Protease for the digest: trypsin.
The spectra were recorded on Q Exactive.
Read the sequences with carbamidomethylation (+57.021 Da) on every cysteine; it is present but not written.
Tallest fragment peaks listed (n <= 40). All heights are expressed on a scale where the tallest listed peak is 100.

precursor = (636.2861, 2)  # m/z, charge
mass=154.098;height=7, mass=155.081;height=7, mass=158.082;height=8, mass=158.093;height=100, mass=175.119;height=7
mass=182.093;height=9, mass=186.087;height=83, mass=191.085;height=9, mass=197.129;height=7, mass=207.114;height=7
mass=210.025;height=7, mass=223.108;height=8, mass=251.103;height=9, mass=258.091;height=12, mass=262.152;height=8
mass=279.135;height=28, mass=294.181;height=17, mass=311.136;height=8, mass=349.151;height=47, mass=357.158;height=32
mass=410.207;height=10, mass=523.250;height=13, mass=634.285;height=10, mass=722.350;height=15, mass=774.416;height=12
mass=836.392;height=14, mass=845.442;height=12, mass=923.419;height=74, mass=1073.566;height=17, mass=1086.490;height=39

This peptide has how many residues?
A total of 11 residues.

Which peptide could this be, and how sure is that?
NAYSNAQNDFK (confidence 99%)

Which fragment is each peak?
a_2 at 158.093; b_2 at 186.087; y_8 at 923.419; b_3 at 349.151; y_9 at 1086.490; y_2 at 294.181; y_6 at 722.350; y_7 at 836.392; y_4 at 523.250; y_5-NH3 at 634.285; YS internal at 251.103; YS-CO internal at 223.108

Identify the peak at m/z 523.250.
At m/z 523.250 the ion is y_4, which denotes the last 4 residues (NDFK), charge 1+.